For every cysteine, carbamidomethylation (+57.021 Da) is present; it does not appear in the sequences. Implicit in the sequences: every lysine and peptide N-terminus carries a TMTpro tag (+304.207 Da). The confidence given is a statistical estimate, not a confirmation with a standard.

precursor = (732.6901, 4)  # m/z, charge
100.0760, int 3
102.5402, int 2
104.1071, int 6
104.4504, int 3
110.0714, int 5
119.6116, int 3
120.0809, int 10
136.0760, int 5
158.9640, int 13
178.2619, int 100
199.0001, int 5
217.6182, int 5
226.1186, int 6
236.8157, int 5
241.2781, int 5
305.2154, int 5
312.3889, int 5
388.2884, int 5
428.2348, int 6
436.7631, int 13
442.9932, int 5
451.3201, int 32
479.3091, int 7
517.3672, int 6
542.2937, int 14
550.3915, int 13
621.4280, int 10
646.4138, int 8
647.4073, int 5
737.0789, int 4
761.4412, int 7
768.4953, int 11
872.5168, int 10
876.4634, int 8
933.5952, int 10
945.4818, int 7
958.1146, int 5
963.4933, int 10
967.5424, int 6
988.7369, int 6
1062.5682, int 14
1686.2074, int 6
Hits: {"VLEDN(+0.98)SVPQVKDIIFAVK": "99%"}
Mods: deamidation on N5; Chemical formula: C116[13C]21H226N24[15N]6O38; Monoisotopic mass: 2926.7201 Da; Precursor error: +3.8 ppm; Matched intensity: 42%; Bond coverage: 11 of 17
Identified fragments: 120.0809 imm. F | 305.2154 intact tag | 451.3201 y1 | 517.3672 b2 | 550.3915 y2 | 621.4280 y3 | 646.4138 b3 | 647.4073 internal VKD | 761.4412 b4 | 768.4953 y4 | 872.5168 internal PQVKD | 876.4634 b5 | 933.5952 y11²⁺ | 945.4818 b6-H2O | 963.4933 b6 | 967.5424 b12²⁺ | 1062.5682 b7

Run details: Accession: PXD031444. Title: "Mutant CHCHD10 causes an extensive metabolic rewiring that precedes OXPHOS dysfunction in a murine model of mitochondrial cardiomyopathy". The sample was sourced from Mus musculus. The sample: material: heart. Enzyme: trypsin. Run on Orbitrap Fusion Lumos, fragmented with HCD.